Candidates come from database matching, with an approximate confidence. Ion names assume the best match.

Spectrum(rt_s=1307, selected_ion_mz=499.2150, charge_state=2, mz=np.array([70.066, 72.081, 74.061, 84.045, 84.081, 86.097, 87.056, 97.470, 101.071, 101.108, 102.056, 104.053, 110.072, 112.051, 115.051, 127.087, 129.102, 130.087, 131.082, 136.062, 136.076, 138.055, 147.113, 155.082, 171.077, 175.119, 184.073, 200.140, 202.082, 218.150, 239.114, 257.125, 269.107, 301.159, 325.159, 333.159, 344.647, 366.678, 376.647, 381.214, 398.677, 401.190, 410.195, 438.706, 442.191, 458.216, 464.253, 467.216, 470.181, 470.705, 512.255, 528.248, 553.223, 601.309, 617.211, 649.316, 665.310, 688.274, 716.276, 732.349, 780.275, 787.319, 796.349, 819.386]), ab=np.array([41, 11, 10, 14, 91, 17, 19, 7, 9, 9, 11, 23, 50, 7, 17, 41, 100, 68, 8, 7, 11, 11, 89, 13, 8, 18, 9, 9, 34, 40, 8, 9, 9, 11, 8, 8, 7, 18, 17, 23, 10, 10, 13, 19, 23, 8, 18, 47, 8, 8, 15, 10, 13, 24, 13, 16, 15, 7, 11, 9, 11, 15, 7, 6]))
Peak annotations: 147.113 y1, 218.150 y2, 381.214 y3, 528.248 y4, 665.310 y5, 333.159 y5^2, 796.349 y6, 398.677 y6^2, 442.191 y7^2, 470.705 y8^2, 115.051 b2, 202.082 b3, 470.181 b5, 617.211 b6, 780.275 b7, 129.102 y1-18, 130.087 y1-17, 200.140 y2-18, 464.253 y4-64, 601.309 y5-64, 301.159 y5-64^2, 732.349 y6-64, 366.678 y6-64^2, 819.386 y7-64, 410.195 y7-64^2, 438.706 y8-64^2, 184.073 b3-18, 553.223 b6-64, 787.319 b8-64, 87.056 a2, 467.216 precursor-64^2, 84.081 immonium K-17, 101.108 immonium K, 104.053 immonium M, 110.072 immonium H, 136.076 immonium Y
Peptide matches:
* GGSMHM(+15.99)YAK, 0.80
* GGSM(+15.99)HMYAK, 0.15
Protein's organism: Mus musculus

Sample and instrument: Origin (species): Mus musculus. Sample conditions: genotype: wild type. The protease here was trypsin. Spectra were recorded on Q Exactive Plus using HCD fragmentation.